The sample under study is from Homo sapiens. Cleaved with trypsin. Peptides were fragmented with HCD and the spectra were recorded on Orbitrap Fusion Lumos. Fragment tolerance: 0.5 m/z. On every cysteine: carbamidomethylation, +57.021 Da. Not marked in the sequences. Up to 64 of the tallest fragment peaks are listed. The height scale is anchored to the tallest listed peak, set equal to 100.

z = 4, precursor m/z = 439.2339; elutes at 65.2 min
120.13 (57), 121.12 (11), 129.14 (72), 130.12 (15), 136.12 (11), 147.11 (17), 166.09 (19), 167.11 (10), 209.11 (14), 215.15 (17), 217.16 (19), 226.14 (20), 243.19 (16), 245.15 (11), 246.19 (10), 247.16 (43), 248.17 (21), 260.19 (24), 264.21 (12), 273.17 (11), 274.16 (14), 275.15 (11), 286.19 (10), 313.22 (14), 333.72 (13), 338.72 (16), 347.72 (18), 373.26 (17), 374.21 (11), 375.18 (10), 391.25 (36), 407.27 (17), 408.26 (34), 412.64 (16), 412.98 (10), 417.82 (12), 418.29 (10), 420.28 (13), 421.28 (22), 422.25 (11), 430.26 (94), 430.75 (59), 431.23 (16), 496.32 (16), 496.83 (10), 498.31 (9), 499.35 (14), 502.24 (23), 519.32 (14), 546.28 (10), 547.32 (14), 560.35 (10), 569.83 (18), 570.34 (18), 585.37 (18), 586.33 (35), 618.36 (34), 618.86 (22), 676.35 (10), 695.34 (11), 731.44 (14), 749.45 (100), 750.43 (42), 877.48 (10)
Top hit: KMMQPFNKPSGTFIK
Confidence: 99%
PTMs: none
Mass error: +0.6 ppm
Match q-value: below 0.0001
Protein match: DBIRD complex subunit ZNF326 (ZNF326, Q5BKZ1)
Labelled peaks: imm. F 120.13, y1-H2O 129.14, y1 147.11, y2-NH3 or b2-NH3 243.19, y2 or b2 260.19, b3 391.25, y3 407.27, b7-H2O^2 or y8-H2O^2 430.26, y9^2 496.32, b4-NH3 502.24, b4 519.32, y5-H2O 547.32, y10^2 569.83, b10-H2O^2 586.33, y11^2 618.36, y7 749.45, y7 13C 750.43, y8 or b7 877.48